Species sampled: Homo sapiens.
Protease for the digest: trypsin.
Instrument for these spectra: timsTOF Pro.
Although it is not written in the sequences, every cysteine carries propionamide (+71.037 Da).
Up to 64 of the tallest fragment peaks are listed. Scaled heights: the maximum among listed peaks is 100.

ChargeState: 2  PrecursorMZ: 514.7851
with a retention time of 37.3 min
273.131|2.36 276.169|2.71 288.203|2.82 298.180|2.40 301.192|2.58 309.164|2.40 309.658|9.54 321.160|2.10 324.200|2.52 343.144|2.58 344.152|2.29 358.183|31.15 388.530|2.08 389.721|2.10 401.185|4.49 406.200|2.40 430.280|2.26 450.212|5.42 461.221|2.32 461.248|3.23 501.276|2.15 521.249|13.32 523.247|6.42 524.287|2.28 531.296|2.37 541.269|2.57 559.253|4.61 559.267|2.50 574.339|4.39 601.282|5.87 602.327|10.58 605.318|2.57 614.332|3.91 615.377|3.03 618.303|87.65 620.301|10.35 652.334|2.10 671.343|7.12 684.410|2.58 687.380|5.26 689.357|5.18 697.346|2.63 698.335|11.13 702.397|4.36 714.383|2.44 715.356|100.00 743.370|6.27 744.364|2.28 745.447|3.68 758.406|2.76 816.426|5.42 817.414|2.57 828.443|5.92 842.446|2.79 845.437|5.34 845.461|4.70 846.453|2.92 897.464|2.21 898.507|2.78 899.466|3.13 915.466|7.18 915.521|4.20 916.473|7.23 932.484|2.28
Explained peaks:
  276.169 y2
  450.212 y3
  521.249 y4
  618.303 y5
  309.658 y5(2+)
  715.356 y6
  358.183 y6(2+)
  828.443 y7
  915.466 y8
  601.282 y5-NH3
  697.346 y6-H2O
  698.335 y6-NH3
  897.464 y8-H2O
  343.144 internal-PAC
  916.473 y8+i
Interpretation: LSLPPACTR - near certain
Modifications: only the fixed ones | Elemental formula: C44H77N13O13S | Precursor mass error: +7.0 ppm | Cleavages seen: 7 of 8 | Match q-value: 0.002 | Measured neutral mass: 1027.556 Da | Termini: one end was not made by the enzyme | Residues whose order the peaks leave open: T8-R9